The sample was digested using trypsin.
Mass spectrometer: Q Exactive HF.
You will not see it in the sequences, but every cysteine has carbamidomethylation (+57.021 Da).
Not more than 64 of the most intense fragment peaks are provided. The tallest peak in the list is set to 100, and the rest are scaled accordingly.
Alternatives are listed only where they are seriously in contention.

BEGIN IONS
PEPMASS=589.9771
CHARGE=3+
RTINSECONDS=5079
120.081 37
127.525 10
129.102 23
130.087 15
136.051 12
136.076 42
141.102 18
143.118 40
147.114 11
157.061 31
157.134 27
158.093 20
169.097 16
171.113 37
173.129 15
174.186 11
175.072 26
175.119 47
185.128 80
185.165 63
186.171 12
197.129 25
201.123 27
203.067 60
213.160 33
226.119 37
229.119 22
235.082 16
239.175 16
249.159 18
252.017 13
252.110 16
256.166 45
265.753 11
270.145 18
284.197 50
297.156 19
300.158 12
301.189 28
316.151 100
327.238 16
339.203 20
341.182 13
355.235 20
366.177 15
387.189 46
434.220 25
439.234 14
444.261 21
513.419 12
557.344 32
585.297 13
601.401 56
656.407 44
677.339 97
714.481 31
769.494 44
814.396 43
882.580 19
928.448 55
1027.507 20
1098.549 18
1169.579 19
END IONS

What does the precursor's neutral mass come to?
The value is 1766.909 Da, the product of (m/z − 1.00728) and 3.

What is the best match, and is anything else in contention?
SDLAVIAAVNHSGVAMGR
Probability correct: 0.99

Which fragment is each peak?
[(316.151, "b3"), (677.339, "y7"), (203.067, "b2"), (928.448, "y9"), (284.197, "int(LAV)"), (175.119, "y1"), (387.189, "b4"), (256.166, "int(IAA)"), (814.396, "y8"), (175.072, "a2"), (434.220, "y4"), (1027.507, "y10"), (158.093, "y1-17"), (355.235, "int(AVIA)"), (1169.579, "y12"), (1098.549, "y11"), (585.297, "y12(2+)"), (300.158, "int(DLA)")]

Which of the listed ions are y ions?
y1, y4, y7, y8, y9, y10, y11 and y12.

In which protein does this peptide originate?
D-serine deaminase activator (LysR-family transcriptional regulator) (dsdC, B4EUC2, Proteus mirabilis), residues 241 to 258.

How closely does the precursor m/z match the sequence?
Computed m/z 589.9772, giving -0.2 ppm error.

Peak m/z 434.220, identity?
m/z 434.220 = y4; the last 4 residues (AMGR), charge 1+.